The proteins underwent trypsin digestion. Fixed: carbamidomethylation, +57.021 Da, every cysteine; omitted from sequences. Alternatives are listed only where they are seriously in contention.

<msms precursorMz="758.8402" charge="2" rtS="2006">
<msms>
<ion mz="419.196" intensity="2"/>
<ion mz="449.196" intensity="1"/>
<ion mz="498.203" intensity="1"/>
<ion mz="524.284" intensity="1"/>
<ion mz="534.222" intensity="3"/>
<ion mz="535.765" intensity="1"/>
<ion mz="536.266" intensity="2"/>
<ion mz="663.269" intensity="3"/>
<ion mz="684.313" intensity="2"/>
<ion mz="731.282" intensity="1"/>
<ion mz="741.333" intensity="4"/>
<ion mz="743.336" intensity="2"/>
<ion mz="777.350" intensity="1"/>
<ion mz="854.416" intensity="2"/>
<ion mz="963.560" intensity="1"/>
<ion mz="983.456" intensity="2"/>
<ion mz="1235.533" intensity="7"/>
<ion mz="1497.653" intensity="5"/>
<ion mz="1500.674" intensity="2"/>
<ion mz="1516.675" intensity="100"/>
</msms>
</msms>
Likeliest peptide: (-17.03)-QAVHDELGSVCYR 99%
PTMs: cyclisation to pyroglutamate on the N-terminus; Precursor error: -7.8 ppm; Matched intensity: 88%; Cleavages seen: 7 of 12; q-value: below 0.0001; Measured neutral mass: 1515.666 Da
Assigned peaks: p (1516.675), y10 (1235.533), y6 (741.333), b6 (663.269), b5 (534.222), y7 (854.416), y8 (983.456), b4 (419.196), y5 (684.313), y3 (498.203)